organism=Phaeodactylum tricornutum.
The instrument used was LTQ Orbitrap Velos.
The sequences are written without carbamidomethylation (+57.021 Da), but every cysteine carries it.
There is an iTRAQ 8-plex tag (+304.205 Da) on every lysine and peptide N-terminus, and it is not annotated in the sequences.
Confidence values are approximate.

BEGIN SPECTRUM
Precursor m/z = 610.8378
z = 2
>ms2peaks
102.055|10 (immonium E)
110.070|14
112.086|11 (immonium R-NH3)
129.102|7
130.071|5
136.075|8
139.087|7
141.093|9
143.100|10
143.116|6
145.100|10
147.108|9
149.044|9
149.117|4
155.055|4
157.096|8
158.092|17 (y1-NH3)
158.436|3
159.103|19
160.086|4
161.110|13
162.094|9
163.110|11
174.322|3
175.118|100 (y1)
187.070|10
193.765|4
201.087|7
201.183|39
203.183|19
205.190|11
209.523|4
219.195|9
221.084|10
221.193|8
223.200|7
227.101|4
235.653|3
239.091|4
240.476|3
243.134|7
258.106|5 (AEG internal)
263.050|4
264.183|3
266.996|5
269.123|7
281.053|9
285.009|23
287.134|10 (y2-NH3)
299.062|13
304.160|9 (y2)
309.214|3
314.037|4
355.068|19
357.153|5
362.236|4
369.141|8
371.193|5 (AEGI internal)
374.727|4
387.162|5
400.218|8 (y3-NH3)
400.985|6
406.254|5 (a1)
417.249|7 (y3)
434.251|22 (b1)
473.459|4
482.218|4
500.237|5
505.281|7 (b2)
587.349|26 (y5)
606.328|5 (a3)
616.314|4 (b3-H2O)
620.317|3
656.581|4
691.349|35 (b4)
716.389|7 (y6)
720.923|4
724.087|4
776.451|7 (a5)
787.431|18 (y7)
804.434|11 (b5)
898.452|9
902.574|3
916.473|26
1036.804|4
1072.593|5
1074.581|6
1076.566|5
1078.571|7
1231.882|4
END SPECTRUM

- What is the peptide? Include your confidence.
  EAEGIIER
Est. probability: 99%
Not ruled out: -

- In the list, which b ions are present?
  b1, b2, b4 and b5.

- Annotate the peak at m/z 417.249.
  That peak, m/z 417.249, is y3: the last 3 residues (IER), charge 1+.

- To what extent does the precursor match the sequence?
  The calculated value is m/z 610.8430, and the resulting error is -8.6 ppm.

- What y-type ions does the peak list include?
  y1, y2, y3, y5, y6 and y7.